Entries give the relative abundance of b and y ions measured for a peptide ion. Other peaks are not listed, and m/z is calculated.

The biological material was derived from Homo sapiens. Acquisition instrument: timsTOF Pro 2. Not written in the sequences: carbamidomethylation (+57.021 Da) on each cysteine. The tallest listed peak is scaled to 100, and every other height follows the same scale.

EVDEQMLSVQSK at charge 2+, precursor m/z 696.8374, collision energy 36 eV
  229.1183 <43.7> <b2>
  234.1448 <60.3> <y2>
  344.1452 <39.1> <b3>
  362.2034 <41.7> <y3>
  461.2718 <47.0> <y4>
  473.1878 <27.1> <b4>
  548.3038 <100.0> <y5>
  601.2464 <49.7> <b5>
  661.3879 <73.5> <y6>
  732.2869 <35.1> <b6>
  792.4284 <97.4> <y7>
  845.3710 <55.6> <b7>
  920.4870 <47.7> <y8>
  1031.4714 <25.2> <b9>
  1049.5295 <6.0> <y9>
  1164.5565 <33.8> <y10>

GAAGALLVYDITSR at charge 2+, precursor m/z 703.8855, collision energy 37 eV
  328.1616 <64.1> <b5>
  363.1987 <85.9> <y3>
  441.2456 <61.7> <b6>
  476.2827 <59.4> <y4>
  554.3297 <55.5> <b7>
  591.3097 <73.4> <y5>
  653.3981 <47.7> <b8>
  754.3730 <68.0> <y6>
  816.4614 <30.5> <b9>
  853.4414 <100.0> <y7>
  966.5255 <82.8> <y8>
  1079.6095 <38.3> <y9>
  1150.6466 <25.8> <y10>
  1207.6681 <37.5> <y11>

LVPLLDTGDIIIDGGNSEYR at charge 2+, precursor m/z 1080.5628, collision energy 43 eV
  338.1823 <47.5> <y2>
  423.2966 <59.6> <b4>
  467.2249 <26.8> <y3>
  536.3807 <59.1> <b5>
  554.2569 <43.9> <y4>
  651.4076 <35.9> <b6>
  668.2998 <48.0> <y5>
  725.3213 <27.8> <y6>
  752.4553 <48.0> <b7>
  782.3428 <100.0> <y7>
  809.4767 <9.6> <b8>
  897.3697 <48.5> <y8>
  924.5037 <19.7> <b9>
  1010.4537 <25.2> <y9>
  1037.5878 <30.3> <b10>
  1123.5378 <31.8> <y10>
  1150.6718 <49.0> <b11>
  1236.6219 <11.1> <y11>
  1263.7559 <21.2> <b12>
  1351.6488 <35.9> <y12>
  1378.7828 <10.6> <b13>
  1408.6703 <20.7> <y13>
  1435.8043 <32.8> <b14>
  1509.7180 <20.2> <y14>
  1624.7449 <17.7> <y15>

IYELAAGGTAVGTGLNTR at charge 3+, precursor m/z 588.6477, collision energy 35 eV
  406.1973 <81.2> <b3>
  503.2936 <68.8> <y4>
  560.3151 <73.7> <y5>
  590.3184 <25.0> <b5>
  661.3555 <58.7> <b6>
  661.3628 <81.2> <y6>
  718.3770 <86.2> <b7>
  718.3842 <70.0> <y7>
  817.4526 <23.8> <y8>
  876.4462 <100.0> <b9>

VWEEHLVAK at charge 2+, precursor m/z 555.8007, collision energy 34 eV
  430.3024 <87.3> <y4>
  567.3613 <87.3> <y5>
  681.2991 <70.4> <b5>
  696.4039 <100.0> <y6>
  825.4465 <98.6> <y7>
  1011.5258 <77.4> <y8>

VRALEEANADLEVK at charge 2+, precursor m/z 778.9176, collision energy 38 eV
  375.2238 <36.2> <y3>
  488.3079 <7.8> <y4>
  698.3832 <57.8> <b6>
  883.4632 <26.7> <b8>
  954.5003 <25.0> <b9>
  988.4946 <19.8> <y9>
  1069.5272 <100.0> <b10>
  1301.6583 <12.1> <y12>
  1311.6539 <50.9> <b12>
  1410.7223 <10.3> <b13>

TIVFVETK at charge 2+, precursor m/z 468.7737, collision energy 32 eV
  248.1605 <79.0> <y2>
  377.2031 <33.6> <y3>
  476.2715 <49.7> <y4>
  623.3399 <47.6> <y5>
  722.4083 <100.0> <y6>